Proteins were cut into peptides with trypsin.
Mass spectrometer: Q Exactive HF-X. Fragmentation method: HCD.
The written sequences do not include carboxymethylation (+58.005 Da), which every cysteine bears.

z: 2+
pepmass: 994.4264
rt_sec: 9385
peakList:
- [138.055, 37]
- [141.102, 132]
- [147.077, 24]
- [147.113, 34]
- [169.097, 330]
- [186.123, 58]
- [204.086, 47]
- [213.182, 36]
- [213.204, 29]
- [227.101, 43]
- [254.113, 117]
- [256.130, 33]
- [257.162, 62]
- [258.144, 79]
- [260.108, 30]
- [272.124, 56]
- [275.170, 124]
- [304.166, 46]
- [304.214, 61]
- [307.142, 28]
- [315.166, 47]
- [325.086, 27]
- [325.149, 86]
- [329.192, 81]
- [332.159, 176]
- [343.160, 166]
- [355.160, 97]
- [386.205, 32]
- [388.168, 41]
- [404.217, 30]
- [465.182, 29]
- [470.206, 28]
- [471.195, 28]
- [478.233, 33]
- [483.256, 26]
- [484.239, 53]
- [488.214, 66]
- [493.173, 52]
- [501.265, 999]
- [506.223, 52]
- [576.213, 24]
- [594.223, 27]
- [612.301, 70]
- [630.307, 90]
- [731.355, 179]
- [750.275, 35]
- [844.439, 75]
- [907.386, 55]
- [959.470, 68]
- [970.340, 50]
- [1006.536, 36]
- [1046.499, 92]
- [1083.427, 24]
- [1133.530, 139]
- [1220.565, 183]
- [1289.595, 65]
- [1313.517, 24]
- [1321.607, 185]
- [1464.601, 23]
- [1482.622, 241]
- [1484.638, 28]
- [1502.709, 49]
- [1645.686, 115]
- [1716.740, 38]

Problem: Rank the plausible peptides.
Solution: SSPAYCTSSSDITEPEQK, 99%

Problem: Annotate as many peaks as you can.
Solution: y1 147.113; y2 275.170; y3 404.217; y4 501.265; y5 630.307; y6 731.355; y7 844.439; y8 959.470; y9 1046.499; y10 1133.530; y11 1220.565; y12 1321.607; y13 1482.622; y14 1645.686; y16^2+ 907.386; b3 272.124; b4 343.160; b5 506.223; y2-H2O 257.162; y2-NH3 258.144; y3-H2O 386.205; y4-H2O 483.256; y4-NH3 484.239; y5-H2O 612.301; y13-H2O 1464.601; b3-H2O 254.113; b4-H2O 325.149; b5-H2O 488.214; b7-H2O 750.275; a2 147.077; a4 315.166; PA-CO internal 141.102; PA internal 169.097; EP internal 227.101; SPA internal 256.130; YC internal 325.086; PAY internal 332.159; PEQ internal 355.160; PAYC internal 493.173; PAYCT internal 594.223

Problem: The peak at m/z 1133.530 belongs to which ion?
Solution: That peak, m/z 1133.530, is y10: the last 10 residues (SSDITEPEQK), charge 1+.

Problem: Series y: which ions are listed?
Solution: y1, y2, y3, y4, y5, y6, y7, y8, y9, y10, y11, y12, y13, y14 and y16.

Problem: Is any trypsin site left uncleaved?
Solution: The peptide contains none.